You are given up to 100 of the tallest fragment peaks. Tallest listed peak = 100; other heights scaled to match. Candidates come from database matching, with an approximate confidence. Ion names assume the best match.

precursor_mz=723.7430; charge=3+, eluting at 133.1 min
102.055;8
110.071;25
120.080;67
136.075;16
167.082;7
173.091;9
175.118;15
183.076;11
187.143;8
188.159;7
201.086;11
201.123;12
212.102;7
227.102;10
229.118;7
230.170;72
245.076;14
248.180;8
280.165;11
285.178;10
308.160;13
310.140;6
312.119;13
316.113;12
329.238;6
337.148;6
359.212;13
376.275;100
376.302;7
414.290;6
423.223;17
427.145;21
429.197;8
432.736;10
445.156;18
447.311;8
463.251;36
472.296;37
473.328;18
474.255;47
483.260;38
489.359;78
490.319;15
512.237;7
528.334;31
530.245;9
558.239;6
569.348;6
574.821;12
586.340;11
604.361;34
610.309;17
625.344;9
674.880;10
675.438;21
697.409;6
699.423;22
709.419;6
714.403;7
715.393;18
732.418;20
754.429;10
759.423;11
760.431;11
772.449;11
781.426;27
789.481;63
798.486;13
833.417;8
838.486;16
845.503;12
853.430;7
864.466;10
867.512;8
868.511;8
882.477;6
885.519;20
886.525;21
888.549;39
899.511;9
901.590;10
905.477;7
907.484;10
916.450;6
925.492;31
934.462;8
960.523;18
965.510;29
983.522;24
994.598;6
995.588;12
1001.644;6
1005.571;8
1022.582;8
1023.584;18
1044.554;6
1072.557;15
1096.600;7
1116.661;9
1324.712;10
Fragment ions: immonium E (102.06) | intact tag (230.17) | internal-PPD (310.14) | b1 (359.21) | y1 (376.28) | internal-LPPD (423.22) | b2 (472.30) | y2 (490.32) | internal-PPDTT (512.24) | b3 (569.35) | y3 (604.36) | y4-H2O (714.40) | y4-NH3 (715.39) | y4 (732.42) | b5 (781.43) | y5 (845.50) | b6-H2O (864.47) | b6 (882.48) | y6 (960.52) | b7-H2O (965.51) | b7 (983.52) | b8 (1096.60) | b10 (1324.71)
Peptide: [+229.1629]-ELPPDTTLLDLQNNK[+229.1629], probability 0.99
Mods: a TMT 6/10/11-plex tag on the N-terminus and a TMT 6/10/11-plex tag on K15 | Formula: C90[13C]8H163N21[15N]2O31 | Explained intensity: 30% | Backbone bonds with an ion: 13 of 14 | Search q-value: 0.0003 | From protein: Decorin (DCN, A0ABI7XAI6) | Residues: 79-93 | Protein's organism: Felis catus | Neutral mass: 2168.207 Da

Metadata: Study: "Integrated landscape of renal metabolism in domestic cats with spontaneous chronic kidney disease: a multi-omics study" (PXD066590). The sample was sourced from Felis catus. The sample: material: kidney cortex. Proteolytic enzyme: trypsin. Source instrument: Orbitrap Fusion Lumos.